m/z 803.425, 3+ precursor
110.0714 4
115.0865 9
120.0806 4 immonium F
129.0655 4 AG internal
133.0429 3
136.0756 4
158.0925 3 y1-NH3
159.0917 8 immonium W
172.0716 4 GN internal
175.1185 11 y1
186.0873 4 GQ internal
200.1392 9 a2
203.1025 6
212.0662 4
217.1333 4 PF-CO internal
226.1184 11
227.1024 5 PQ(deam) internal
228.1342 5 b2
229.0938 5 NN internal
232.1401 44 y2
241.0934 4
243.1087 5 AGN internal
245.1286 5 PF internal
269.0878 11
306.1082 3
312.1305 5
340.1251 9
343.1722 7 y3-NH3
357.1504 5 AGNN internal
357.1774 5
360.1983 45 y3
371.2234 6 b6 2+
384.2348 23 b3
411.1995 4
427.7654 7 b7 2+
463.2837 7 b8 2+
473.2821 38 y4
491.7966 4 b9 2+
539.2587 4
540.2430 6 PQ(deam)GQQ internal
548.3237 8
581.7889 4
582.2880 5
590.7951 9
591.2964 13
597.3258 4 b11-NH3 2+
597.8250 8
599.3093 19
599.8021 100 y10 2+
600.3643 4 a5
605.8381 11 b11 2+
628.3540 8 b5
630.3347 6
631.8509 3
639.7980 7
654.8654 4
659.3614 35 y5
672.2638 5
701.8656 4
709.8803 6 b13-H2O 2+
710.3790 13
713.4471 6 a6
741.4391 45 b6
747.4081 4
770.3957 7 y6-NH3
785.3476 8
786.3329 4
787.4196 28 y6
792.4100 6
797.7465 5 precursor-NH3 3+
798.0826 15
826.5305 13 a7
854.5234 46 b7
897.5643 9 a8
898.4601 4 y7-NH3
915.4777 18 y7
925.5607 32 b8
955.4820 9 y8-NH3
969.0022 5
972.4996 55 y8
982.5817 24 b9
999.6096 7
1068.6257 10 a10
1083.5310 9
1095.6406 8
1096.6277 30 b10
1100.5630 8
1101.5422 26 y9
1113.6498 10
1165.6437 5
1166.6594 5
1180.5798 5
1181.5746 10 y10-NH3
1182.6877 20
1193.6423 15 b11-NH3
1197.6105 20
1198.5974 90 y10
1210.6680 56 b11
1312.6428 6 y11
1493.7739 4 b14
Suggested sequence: NLRPFLLAGNNPQ(deam)GQQWLQGR [low] or NLRPFLIAGNNPQ(deam)GQQWLQGR [low]

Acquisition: Sample conditions: organism: Brassica napus; material: rapeseed protein isolate; extract: alkaline extraction, acid precipitation, soluble at pH 7.2, ultrafiltration 3 kDa. The protein sample was treated with trypsin for digestion. The spectra come from Orbitrap Exploris 480, and fragmentation was by HCD.